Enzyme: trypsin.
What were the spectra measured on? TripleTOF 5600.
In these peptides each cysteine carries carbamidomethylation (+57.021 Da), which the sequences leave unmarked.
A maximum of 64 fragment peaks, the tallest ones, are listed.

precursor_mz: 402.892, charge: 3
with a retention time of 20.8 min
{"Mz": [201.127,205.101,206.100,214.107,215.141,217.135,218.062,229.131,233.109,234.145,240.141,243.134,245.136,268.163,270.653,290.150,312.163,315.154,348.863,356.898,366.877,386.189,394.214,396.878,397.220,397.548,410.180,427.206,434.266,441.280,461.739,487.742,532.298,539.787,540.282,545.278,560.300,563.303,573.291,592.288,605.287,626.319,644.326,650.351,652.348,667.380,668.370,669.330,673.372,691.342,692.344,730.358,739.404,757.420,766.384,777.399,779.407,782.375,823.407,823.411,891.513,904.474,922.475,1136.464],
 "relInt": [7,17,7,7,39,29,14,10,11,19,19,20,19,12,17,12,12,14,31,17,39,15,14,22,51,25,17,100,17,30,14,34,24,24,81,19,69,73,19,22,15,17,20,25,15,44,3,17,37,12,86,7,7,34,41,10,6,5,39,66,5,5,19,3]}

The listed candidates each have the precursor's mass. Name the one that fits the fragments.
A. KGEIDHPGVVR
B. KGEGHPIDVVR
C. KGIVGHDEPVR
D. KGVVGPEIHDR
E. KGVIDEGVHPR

D; KGVVGPEIHDR. Compare the matched b and y ions: 3 for A, 1 for B, 1 for C, 13 for D and 3 for E.

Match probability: 0.99
Annotated peaks: y3-H2O²⁺ = 205.101, y3²⁺ = 214.107, b3-NH3 = 268.163, y4²⁺ = 270.653, y2 = 290.150, precursor-NH3³⁺ = 397.220, y3-NH3 = 410.180, y3 = 427.206, b5 = 441.280, y8²⁺ = 461.739, y10²⁺ = 539.787, y4 = 540.282, b7-NH3 = 650.351, b7 = 667.380, y5 = 669.330, y6 = 766.384, y7 = 823.407, y8-H2O = 904.474, y8 = 922.475